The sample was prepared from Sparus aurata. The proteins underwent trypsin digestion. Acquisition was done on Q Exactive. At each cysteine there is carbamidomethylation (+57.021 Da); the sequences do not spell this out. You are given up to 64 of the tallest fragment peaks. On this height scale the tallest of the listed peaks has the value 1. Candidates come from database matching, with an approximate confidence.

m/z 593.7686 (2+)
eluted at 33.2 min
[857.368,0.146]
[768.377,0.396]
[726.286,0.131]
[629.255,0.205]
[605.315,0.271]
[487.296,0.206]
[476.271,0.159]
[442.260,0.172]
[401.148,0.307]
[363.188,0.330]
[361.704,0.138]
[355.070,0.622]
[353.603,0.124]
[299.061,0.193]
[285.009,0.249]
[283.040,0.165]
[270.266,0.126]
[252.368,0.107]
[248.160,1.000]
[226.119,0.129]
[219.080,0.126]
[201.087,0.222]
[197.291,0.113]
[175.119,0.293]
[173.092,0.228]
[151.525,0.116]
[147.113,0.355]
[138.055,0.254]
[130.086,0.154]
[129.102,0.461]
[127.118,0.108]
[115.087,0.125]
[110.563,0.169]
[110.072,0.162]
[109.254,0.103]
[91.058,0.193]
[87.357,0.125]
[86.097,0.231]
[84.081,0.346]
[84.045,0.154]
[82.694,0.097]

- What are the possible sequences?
  1. EAAM[Oxidation]YEIDTK (confidence 99%)

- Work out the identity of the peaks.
  248.160 y2, 129.102 y1-H2O, 768.377 y6, 147.113 y1, 84.081 Imm-K-NH3, 363.188 y3, 401.148 b4-H2O, 605.315 y5, 86.097 Imm-L/I, 173.092 a2, 201.087 b2, 476.271 y4, 84.045 Imm-E-H2O, 130.086 y1-NH3

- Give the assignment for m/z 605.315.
  The peak at m/z 605.315 is y5: the last 5 residues (EIDTK), charge 1+.

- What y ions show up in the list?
  y1, y2, y3, y4, y5 and y6.